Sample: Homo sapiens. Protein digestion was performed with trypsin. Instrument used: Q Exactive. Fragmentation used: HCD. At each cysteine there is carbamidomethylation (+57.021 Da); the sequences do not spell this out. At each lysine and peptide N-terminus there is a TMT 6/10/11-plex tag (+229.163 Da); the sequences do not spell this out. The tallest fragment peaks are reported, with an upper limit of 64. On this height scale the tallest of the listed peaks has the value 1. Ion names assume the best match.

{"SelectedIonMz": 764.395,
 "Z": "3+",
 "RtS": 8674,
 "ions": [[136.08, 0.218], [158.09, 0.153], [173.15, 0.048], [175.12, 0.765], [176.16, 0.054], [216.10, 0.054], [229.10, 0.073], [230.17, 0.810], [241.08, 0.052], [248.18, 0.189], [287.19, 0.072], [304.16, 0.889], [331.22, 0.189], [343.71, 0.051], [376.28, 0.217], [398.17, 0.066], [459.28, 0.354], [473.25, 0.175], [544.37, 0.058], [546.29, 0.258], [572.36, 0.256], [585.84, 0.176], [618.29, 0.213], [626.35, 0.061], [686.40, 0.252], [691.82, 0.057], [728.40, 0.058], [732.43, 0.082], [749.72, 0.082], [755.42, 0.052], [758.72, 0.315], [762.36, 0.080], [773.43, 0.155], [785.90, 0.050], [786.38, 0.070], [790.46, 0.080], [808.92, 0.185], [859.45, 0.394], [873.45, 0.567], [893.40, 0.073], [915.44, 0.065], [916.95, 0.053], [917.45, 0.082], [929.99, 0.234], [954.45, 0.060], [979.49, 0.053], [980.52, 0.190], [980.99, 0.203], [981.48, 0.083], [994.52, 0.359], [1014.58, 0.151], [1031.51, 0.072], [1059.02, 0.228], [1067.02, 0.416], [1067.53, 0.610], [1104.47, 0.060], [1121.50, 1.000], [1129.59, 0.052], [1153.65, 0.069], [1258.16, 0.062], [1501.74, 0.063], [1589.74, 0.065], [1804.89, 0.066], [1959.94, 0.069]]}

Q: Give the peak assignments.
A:
1121.50  y9
304.16  y2
230.17  tag ion
175.12  y1
873.45  b13++
994.52  b15++
459.28  b2
758.72  precursor-NH3+++
546.29  y4
572.36  b3
686.40  b4
929.99  b14++
1059.02  b16++
980.99  y16++
331.22  b1
808.92  b12++
585.84  b8++
773.43  b5
158.09  y1-NH3
1014.58  b7
917.45  y15++ M+1
762.36  y6
229.10  internal PM
893.40  y7
1153.65  b8-NH3
1104.47  y9-NH3
544.37  a3
216.10  internal SQ
916.95  y15++
755.42  b5-H2O

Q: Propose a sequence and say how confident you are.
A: TQINSQLRPMMSELEER
Estimated probability: 99%
Next best: n/a

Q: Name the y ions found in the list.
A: y1, y2, y4, y6, y7, y9, y15 and y16.

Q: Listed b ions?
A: b1, b2, b3, b4, b5, b7, b8, b12, b13, b14, b15 and b16.